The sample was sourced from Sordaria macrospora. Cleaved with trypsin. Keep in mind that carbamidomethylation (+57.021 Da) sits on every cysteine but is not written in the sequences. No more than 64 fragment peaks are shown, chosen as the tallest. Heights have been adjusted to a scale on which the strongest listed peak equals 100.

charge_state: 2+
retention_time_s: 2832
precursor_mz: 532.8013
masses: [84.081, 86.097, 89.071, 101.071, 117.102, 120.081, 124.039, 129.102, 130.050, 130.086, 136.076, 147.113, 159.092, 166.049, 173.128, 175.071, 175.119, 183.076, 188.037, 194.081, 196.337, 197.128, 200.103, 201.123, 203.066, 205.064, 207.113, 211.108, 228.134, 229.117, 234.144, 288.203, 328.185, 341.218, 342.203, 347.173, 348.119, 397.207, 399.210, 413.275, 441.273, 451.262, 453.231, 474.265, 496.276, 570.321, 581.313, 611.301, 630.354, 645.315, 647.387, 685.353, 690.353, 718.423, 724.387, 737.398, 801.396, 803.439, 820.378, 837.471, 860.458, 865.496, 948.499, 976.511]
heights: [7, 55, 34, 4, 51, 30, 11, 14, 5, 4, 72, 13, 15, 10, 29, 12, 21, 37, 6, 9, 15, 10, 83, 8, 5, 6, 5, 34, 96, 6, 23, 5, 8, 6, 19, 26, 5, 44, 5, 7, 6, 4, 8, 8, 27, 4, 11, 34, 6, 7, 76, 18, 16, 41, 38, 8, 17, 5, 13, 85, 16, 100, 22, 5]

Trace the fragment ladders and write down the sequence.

Precursor (2+) at m/z 532.8013: neutral mass 1063.588 Da.

Stepping through the y ions from the C-terminus, beginning from water plus a proton (19.018):
y1 147.113: +128.095 = K
y2 234.144: +87.031 = S
y3 397.207: +163.063 = Y
y4 496.276: +99.069 = V
y5 611.301: +115.025 = D
y6 724.387: +113.086 = L/I
y7 837.471: +113.084 = L/I
Mass difference, last y ion to MH+: 227.12 = a gap, perhaps A + R, or L/I + N, or Q + V

b ladder as read from the N-terminus, with a proton (1.007) as the base:
b2 228.134: +227.127 = a gap, perhaps A + R, or L/I + N, or Q + V
b3 341.218: +113.084 = L/I

Together the steps give <227.127>LLDVYSK, with each open stretch written as its mass. Read L as L or I.

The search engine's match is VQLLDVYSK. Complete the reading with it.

The gap of 227.127 is VQ, calculated 227.127.
Peptide mass: 1063.591 Da (calculated).

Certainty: near certain, 99%
Fragment matches: y1 = 147.113 | y2 = 234.144 | y3 = 397.207 | y4 = 496.276 | y5 = 611.301 | y6 = 724.387 | y7 = 837.471 | b2 = 228.134 | b3 = 341.218 | y1-H2O = 129.102 | y1-NH3 = 130.086 | y8-NH3 = 948.499 | y8-H2O++ = 474.265 | b2-NH3 = 211.108 | int LDV = 328.185 | int LLD = 342.203 | int LLDV = 441.273 | imm K-NH3 = 84.081 | imm L/I = 86.097 | imm Q = 101.071 | imm Y = 136.076